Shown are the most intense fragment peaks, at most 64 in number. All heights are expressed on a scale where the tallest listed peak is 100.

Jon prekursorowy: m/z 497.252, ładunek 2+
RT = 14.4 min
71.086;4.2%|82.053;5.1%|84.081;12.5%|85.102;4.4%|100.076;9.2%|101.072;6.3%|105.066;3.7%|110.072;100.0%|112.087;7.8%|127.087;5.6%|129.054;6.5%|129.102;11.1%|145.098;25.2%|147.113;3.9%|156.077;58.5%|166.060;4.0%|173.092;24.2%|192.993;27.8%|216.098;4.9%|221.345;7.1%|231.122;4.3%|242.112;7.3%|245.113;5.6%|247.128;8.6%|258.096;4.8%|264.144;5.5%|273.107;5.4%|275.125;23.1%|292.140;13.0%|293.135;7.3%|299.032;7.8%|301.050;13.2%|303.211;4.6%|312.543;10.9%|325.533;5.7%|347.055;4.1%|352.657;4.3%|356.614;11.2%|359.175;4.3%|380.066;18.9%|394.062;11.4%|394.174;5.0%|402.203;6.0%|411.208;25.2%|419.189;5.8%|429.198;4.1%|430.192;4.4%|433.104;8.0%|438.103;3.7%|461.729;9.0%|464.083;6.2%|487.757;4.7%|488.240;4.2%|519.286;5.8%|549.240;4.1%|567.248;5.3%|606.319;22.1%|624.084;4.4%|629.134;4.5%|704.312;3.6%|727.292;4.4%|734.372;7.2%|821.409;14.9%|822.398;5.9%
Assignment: ATSQSSERK (prob. 0.99)
Monoisotopic mass: 992.4887 Da | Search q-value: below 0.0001 | Observed mass: 992.489 Da | Order not fixed by the main ion series: S6-E7
Peak annotations: 84.081 = K-17 immonium | 101.072 = Q immonium | 112.087 = R-17 immonium | 129.102 = y1-18 | 145.098 = a2 | 147.113 = y1 | 173.092 = b2 | 242.112 = b3-18 | 303.211 = y2 | 359.175 = y6-17^2 | 402.203 = y7-18^2 | 411.208 = y7^2 | 461.729 = y8^2 | 488.240 = parent-18^2 | 519.286 = y4 | 606.319 = y5 | 734.372 = y6 | 821.409 = y7

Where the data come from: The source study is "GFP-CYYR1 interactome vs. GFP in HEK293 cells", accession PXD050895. Organism of origin: Homo sapiens. Recorded for this sample: strain: HEK293; material: cell lysate; extract: GFP-Trap affinity pull-down. The proteins were cleaved with trypsin. Acquisition details: instrument Q Exactive HF-X, fragmentation HCD.